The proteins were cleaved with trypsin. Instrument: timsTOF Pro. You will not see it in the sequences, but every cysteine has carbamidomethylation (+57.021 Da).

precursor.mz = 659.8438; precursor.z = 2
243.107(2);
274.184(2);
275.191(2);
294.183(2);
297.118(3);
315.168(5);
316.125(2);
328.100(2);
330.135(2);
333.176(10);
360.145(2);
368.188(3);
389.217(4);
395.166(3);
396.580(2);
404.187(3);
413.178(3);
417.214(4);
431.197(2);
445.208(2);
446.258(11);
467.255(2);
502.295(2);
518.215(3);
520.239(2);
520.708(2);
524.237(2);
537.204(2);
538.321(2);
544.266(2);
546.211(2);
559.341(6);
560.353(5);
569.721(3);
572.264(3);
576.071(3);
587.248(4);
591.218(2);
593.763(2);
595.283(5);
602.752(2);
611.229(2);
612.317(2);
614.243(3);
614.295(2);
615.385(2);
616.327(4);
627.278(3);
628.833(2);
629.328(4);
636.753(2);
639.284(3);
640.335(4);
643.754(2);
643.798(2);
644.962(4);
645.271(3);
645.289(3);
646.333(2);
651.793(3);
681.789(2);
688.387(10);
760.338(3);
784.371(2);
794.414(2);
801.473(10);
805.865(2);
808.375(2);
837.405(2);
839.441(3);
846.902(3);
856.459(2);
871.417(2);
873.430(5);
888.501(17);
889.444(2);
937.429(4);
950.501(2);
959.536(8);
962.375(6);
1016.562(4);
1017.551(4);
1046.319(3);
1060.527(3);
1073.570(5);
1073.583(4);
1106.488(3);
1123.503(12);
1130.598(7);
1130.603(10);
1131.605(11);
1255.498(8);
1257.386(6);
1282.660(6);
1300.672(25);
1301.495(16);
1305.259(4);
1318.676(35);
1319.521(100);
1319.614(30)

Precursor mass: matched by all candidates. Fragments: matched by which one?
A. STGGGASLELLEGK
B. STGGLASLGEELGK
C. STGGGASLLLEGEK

Choice A (STGGGASLELLEGK). Matching the b and y ions to the spectrum gives 15 for A, 6 for B and 12 for C.

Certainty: 99%
Assigned peaks: int. GGGA = 243.107 | y3-18 = 315.168 | y3 = 333.176 | b5 = 360.145 | b6-18 = 413.178 | y4 = 446.258 | b7 = 518.215 | y5 = 559.341 | y13(2+) = 616.327 | y6 = 688.387 | b9 = 760.338 | y7 = 801.473 | b10 = 873.430 | y8 = 888.501 | y9 = 959.536 | y10 = 1016.562 | y11 = 1073.583 | y12 = 1130.603 | y12 iso1 = 1131.605 | p = 1318.676